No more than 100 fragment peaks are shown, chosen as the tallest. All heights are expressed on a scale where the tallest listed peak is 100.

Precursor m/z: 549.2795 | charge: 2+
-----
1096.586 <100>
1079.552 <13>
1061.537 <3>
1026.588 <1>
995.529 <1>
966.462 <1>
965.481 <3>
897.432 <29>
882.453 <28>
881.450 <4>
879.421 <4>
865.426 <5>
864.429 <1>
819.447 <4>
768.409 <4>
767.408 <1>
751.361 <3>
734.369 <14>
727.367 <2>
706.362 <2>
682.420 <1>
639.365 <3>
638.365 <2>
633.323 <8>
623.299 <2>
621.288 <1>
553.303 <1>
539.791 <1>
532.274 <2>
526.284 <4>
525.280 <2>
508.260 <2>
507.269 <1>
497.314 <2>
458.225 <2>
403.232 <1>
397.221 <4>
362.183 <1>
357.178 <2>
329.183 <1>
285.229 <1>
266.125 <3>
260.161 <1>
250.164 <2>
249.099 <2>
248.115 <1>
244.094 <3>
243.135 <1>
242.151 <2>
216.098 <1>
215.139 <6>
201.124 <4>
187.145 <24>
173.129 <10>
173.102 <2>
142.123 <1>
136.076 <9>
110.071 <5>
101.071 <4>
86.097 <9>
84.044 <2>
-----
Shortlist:
1. SLYTTERDL	99%
Mods: none
Formula: C47H76N12O18
Theoretical neutral mass: 1096.5401 Da
Precursor mass error: +4.0 ppm
Intensity explained: 26%
Neutral mass: 1096.544 Da
Order not fixed by the main ion series: S1-L2, R7-D8
Explained peaks: 897.43 y7, 734.37 y6, 173.13 a2, 86.10 immonium L/I, 136.08 immonium Y, 633.32 y5, 879.42 y7-18, 201.12 b2, 532.27 y4, 84.04 immonium E-18, 403.23 y3, 966.46 b8

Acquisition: Sample organism: Homo sapiens. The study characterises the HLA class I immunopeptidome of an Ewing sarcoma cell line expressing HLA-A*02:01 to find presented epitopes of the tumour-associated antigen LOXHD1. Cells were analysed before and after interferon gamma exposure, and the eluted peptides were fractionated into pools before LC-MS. A protease was not used on the sample before the peptides were measured. Spectra from Orbitrap Fusion.